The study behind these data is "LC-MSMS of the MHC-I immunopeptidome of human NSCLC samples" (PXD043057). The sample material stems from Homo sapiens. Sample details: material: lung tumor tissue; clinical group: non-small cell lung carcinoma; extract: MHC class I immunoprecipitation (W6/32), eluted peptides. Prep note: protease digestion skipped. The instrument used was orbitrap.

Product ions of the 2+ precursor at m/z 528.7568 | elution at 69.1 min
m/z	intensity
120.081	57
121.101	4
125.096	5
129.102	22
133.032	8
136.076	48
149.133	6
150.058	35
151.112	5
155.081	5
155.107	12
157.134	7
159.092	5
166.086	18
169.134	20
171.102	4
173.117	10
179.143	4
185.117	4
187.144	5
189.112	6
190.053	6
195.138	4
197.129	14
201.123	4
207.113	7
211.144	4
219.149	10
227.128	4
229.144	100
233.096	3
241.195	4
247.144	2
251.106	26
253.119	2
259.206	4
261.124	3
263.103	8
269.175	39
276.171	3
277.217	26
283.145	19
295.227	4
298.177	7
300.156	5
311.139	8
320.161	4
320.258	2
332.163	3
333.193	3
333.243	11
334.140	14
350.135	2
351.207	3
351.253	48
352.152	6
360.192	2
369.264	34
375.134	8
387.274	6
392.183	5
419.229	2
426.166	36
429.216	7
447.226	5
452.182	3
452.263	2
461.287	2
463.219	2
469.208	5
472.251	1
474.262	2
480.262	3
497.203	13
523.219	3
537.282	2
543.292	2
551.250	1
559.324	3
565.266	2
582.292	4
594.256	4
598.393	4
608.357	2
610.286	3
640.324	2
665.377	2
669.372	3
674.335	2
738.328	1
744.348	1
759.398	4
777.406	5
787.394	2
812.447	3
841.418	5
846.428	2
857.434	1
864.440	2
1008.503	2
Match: YFDAIPVTM
Match probability: 99%
Modifications: none
Intensity explained: 33%
Bonds covered: 6 of 8
Neutral mass: 1055.499 Da
Labelled peaks: 150.06: y1 | 251.11: y2 | 447.23: y4 | 311.14: b2 | 426.17: b3 | 497.20: b4 | 610.29: b5 | 233.10: y2-18 | 332.16: y3-18 | 429.22: y4-18 | 283.15: a2 | 469.21: a4 | 582.29: a5 | 298.18: internal PVT | 300.16: internal DAI | 334.14: internal FDA | 120.08: imm(F) | 136.08: imm(Y)